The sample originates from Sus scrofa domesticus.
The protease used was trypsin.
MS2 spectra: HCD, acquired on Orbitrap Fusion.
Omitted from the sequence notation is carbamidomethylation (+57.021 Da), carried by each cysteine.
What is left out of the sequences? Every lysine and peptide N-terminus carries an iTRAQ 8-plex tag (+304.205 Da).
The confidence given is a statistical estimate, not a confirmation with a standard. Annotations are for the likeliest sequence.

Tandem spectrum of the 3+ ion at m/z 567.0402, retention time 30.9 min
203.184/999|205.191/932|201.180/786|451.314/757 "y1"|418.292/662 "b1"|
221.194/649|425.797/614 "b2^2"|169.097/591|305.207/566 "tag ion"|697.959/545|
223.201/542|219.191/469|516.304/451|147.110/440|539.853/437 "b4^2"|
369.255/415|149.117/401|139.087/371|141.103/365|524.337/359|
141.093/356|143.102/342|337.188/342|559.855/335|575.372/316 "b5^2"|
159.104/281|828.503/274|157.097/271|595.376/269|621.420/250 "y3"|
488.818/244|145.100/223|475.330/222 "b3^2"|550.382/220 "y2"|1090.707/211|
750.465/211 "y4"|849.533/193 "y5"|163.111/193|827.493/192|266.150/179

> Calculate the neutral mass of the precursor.
It is 1698.099 Da, since (m/z − 1.00728) × 3 gives that value.

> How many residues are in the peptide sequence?
Residue count: 7.

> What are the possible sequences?
#1 LKVEAVK (firm)

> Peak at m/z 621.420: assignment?
The peak at m/z 621.420 is the ion y3, which here means the last 3 residues (AVK), charge 1+.

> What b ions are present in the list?
b1, b2, b3, b4 and b5.